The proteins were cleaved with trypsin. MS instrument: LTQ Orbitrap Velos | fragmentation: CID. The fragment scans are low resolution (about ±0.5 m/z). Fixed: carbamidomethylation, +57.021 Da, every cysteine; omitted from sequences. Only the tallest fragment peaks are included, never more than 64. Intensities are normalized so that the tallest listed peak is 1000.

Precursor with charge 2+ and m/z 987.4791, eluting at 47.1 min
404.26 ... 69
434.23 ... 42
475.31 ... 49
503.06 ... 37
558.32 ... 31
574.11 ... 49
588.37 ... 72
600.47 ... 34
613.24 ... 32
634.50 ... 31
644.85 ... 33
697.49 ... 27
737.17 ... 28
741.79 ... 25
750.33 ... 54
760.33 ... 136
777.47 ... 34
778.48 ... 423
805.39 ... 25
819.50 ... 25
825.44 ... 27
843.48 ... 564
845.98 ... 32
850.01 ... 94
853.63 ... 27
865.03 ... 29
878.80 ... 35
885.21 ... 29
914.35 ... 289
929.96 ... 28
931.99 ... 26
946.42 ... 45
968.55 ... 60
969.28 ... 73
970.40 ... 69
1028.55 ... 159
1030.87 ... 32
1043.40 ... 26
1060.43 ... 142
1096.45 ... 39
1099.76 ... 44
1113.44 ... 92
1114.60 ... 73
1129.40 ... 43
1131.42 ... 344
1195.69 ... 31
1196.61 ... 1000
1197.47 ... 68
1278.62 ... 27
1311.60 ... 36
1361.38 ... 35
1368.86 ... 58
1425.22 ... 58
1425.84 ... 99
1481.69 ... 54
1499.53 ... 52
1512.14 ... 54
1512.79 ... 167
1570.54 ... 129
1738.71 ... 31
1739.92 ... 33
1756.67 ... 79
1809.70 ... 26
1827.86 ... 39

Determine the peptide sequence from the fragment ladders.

Charge 2+ and m/z 987.4791 put the neutral mass of the precursor at 1972.944 Da.

Series: y; read from: C-terminus; start: water plus a proton (19.018):
y? 404.26: +385.24 = a stretch that the mass alone does not identify
y? 475.31: +71.05 = A
y? 843.48: +368.17 = a stretch that the mass alone does not identify
y? 914.35: +70.87 = A
y? 1028.55: +114.20 = N
y? 1099.76: +71.21 = A
y? 1196.61: +96.85 = P
y? 1311.60: +114.99 = D
y? 1425.84: +114.24 = perhaps N, or G + G
y? 1512.79: +86.95 = S
Delta (MH+ - last y): 461.16 = a stretch that the mass alone does not identify

b series read N-terminus first; origin at a proton (1.007):
b? 778.48: +777.47 = a stretch that the mass alone does not identify
b? 946.42: +167.94 = a gap that fits A + P (order open)
b? 1060.43: +114.01 = N
b? 1131.42: +70.99 = A
b? 1499.53: +368.11 = a stretch that the mass alone does not identify
b? 1570.54: +71.01 = A
b? 1756.67: +186.13 = W
b? 1827.86: +71.19 = A
How far from the last b ion to MH+ minus water? 128.08 = K/Q

Result: [461.16 Da]S[114.24 Da]DPANA[368.11 Da]AWA(K/Q), incomplete where a mass is shown.

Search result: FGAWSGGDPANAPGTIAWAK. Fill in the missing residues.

FGAW weighs 461.206, for the gap of 461.16.
GG weighs 114.043, for the gap of 114.24.
PGTI weighs 368.206, for the gap of 368.11.
The peptide's calculated mass is 1972.943 Da.

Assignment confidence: 99%
Interpreted peaks: 404.26 is y3 | 434.23 is a4 | 475.31 is y4 | 750.33 is a8 | 760.33 is b8-H2O | 778.48 is b8 | 825.44 is y8-H2O | 843.48 is y8 | 850.01 is y17^2 | 914.35 is y9 | 946.42 is b10 | 1028.55 is y10 | 1043.40 is b11-NH3 | 1060.43 is b11 | 1099.76 is y11 | 1113.44 is b12-H2O | 1114.60 is b12-H2O 13C | 1131.42 is b12 | 1196.61 is y12 | 1197.47 is y12 13C | 1311.60 is y13 | 1425.84 is y15 | 1481.69 is b16-H2O | 1499.53 is b16 | 1512.79 is y16 | 1570.54 is b17 | 1738.71 is b18-H2O | 1756.67 is b18 | 1827.86 is b19